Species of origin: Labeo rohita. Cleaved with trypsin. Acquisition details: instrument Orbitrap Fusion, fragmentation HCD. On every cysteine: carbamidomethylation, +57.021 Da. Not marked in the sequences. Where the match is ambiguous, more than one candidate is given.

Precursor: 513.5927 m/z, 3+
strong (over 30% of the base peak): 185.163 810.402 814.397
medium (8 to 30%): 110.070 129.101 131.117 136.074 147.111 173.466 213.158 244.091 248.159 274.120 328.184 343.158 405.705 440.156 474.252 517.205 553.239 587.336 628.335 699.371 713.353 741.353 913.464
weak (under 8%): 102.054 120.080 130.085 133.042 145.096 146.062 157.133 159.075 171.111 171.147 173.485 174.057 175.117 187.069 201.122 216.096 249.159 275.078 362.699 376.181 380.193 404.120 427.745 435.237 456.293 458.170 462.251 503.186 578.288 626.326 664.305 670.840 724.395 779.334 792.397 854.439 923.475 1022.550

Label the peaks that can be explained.
imm. E at 102.054 | imm. H at 110.070 | y1-H2O at 129.101 | y1-NH3 at 130.085 | imm. C(cam) at 133.042 | y1 at 147.111 | b2 at 274.120 | y3 at 376.181 | y7++ at 405.705 | y8++ at 462.251 | b4 at 517.205 | y5 at 626.326 | y6 at 713.353 | y7-H2O at 792.397 | y7 at 810.402 | y8 at 923.475 | y9 at 1022.550

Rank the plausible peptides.
LCNEVLPSIHNDK
Conf.: 99%
Likely interfering peptide: LVDADGPLAR, 2+, precursor 513.79. Ions: y1 at 175.117 | b2 at 213.158 | b3 at 328.184 | y4 at 456.293 | y6 at 628.335 | y7 at 699.371 | y8 at 814.397 | y9 at 913.464